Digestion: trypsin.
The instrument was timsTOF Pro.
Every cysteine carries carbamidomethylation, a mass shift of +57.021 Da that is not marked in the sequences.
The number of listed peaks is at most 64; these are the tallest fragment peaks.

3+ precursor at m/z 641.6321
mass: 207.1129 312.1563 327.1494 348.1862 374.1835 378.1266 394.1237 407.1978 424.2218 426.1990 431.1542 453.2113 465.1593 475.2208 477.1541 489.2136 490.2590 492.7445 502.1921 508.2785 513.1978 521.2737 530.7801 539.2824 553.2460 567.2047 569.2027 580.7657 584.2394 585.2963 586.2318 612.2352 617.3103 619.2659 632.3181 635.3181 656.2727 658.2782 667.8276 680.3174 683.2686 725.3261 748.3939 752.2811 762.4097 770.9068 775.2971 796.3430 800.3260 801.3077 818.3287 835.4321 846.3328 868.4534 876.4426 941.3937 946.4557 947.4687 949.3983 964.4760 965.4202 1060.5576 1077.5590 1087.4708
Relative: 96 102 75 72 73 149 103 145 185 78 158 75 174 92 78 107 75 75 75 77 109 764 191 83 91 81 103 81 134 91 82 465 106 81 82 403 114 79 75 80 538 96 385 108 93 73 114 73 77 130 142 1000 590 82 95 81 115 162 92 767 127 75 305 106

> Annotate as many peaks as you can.
y3 (424.2218), y4 (521.2737), y5 (635.3181), y6 (748.3939), y7 (835.4321), y8 (964.4760), y9 (1077.5590), y9^2+ (539.2824), b4 (465.1593), b5 (612.2352), b6 (683.2686), b7 (846.3328), y3-NH3 (407.1978), y8-H2O (946.4557), a2 (207.1129), a5 (584.2394), internal YDD (394.1237), internal NPNY (489.2136)

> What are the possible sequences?
AYDDFAYLESINPNYK 99%

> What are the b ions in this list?
b4, b5, b6 and b7.

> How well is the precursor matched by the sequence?
Error in ppm: +0.6 (calculated m/z 641.6317).

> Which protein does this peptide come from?
Lipoprotein (BKM63_11840, A0A1J7CI33), residues 159 to 174 (not unique: other genes encoding it, 1).